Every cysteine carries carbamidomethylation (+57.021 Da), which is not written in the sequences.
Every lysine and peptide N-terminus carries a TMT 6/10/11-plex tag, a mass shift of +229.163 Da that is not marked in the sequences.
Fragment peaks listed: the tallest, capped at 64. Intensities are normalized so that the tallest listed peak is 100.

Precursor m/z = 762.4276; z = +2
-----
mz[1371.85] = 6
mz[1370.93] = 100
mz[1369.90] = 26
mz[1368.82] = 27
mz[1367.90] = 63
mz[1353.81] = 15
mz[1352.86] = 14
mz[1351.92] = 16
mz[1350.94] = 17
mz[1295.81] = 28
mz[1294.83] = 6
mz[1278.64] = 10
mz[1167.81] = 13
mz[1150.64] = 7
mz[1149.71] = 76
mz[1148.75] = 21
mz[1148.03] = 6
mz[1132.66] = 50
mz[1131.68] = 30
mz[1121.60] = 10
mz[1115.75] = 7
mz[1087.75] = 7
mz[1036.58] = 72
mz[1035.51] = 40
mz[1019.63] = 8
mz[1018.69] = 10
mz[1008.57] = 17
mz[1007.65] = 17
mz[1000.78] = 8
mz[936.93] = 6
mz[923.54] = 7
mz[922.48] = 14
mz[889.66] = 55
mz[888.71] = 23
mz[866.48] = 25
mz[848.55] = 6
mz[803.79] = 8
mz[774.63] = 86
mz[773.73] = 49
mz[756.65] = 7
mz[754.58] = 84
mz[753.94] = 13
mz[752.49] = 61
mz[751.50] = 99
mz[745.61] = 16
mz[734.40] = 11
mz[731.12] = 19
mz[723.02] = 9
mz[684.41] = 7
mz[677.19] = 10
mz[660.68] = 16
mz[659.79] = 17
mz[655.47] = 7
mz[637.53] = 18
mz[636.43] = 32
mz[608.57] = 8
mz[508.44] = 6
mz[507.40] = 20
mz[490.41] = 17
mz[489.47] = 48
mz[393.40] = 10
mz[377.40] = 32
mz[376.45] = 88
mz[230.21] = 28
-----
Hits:
#1 YNEDNGIIK	0.99
Calculated monoisotopic mass: 1522.8397 Da
Precursor mass error: +0.6 ppm
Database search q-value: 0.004
Source protein: Large ribosomal subunit protein uL4 (Rpl4, Q9D8E6)
Position in protein: 211-219
Species: Mus musculus
Observed mass: 1522.841 Da
Peptide ends: one end was not made by the enzyme
Order taken from the database: none
Assignments:
| m/z | ion |
|---|---|
| 376.45 | y(1) |
| 377.40 | y(1) isotope |
| 393.40 | b(1) |
| 489.47 | y(2) |
| 507.40 | b(2) |
| 508.44 | b(2) isotope |
| 608.57 | a(3) |
| 636.43 | b(3) |
| 659.79 | y(4) |
| 734.40 | b(4)-NH3 |
| 751.50 | b(4) |
| 752.49 | b(4) isotope |
| 756.65 | y(5)-NH3 |
| 773.73 | y(5) |
| 848.55 | b(5)-NH3 |
| 888.71 | y(6) |
| 922.48 | b(6) |
| 923.54 | b(6) isotope |
| 1000.78 | y(7)-NH3 |
| 1007.65 | a(7) |
| 1018.69 | b(7)-NH3 |
| 1019.63 | b(7)-NH3 isotope |
| 1035.51 | b(7) |
| 1131.68 | y(8) or b(8)-NH3 |
| 1148.75 | b(8) |

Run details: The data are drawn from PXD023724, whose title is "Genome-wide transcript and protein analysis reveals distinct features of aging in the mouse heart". In terms of species, the sample is from Mus musculus. Whole hearts lysed in SDS buffer, reduced/alkylated, methanol/chloroform precipitated, Lys-C/trypsin digested, TMT 10-plex labelled, basic reversed-phase fractionated into 24 fractions, LC-MS/MS on Orbitrap Fusion. Sample conditions: strain: Diversity Outbred; material: heart; mixed in run: 10 mice of ages 6, 12 and 18 months, both sexes. The peptides result from digestion with trypsin. Fragmentation was carried out by CID, with Orbitrap Fusion as the instrument. MS2 resolution: low (0.5 m/z tolerance).